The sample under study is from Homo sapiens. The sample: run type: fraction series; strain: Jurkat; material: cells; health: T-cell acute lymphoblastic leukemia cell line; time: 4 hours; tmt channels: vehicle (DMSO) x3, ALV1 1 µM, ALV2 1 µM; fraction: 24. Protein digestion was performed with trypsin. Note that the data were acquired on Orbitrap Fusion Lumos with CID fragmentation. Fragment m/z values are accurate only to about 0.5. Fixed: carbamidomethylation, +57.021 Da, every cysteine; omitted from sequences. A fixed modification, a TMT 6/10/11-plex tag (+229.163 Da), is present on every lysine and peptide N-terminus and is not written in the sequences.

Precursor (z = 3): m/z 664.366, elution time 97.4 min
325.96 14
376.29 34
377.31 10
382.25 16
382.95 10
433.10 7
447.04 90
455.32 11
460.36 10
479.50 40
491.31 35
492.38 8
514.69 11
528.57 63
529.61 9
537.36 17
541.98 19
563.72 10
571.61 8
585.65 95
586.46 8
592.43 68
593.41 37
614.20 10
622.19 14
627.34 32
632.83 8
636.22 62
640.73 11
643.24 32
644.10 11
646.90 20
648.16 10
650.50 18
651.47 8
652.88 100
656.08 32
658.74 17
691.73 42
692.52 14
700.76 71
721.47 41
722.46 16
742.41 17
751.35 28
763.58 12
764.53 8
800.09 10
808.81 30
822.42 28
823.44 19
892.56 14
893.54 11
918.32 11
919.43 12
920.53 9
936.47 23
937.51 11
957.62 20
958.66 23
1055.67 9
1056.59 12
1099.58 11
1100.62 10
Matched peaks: 376.29 [y1], 491.31 [y2], 592.43 [y3], 721.47 [y4], 822.42 [y5], 936.47 [y6], 1099.58 [y7], 537.36 [b3], 650.50 [b4], 325.96 [b4++], 763.58 [b5], 892.56 [b6], 447.04 [b6++], 1055.67 [b7], 528.57 [b7++], 585.65 [b8++], 636.22 [b9++], 700.76 [b10++], 919.43 [y6-NH3], 382.25 [b2-H2O or b5++], 377.31 [y1 13C], 492.38 [y2 13C], 651.47 [b4 13C], 722.46 [y4 13C], 937.51 [y6 13C], 1100.62 [y7 13C]
Leading candidate: LGHILEYNTETDK
Assignment confidence: 99%
PTMs: only the fixed ones | Backbone bonds with an ion: 10 of 12 | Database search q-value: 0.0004 | Observed mass: 1990.076 Da | Residues the ladder does not order: L1-H3